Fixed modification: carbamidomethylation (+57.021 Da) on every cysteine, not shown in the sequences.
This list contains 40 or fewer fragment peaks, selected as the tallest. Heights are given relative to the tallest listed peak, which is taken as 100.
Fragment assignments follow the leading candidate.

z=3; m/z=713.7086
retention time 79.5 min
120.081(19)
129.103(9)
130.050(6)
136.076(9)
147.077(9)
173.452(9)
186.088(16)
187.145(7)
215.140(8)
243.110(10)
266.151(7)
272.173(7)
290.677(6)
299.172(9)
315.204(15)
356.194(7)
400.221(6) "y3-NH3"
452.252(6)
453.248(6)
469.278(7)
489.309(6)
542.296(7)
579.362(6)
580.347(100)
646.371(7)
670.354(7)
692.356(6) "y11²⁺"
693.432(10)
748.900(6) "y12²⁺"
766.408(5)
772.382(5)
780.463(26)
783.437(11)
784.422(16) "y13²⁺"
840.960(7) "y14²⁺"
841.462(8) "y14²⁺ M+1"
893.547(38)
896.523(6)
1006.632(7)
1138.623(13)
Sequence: ESELLALLCSHINEILER (confidence 0.60)
Measured neutral mass: 2138.104 Da

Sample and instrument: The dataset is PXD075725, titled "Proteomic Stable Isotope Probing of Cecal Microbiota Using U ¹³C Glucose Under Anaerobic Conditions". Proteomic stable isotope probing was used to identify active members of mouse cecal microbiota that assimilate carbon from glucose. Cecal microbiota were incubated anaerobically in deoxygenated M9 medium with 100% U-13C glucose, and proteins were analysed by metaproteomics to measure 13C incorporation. Sample conditions: organism: mouse cecal microbiota; treatment: 100% U-13C glucose labelling; medium: deoxygenated M9 medium with 0.3 g/L sodium thioglycolate; setting: anaerobic incubation. The protease here was trypsin. Instrument and fragmentation method: Orbitrap Fusion Lumos, HCD.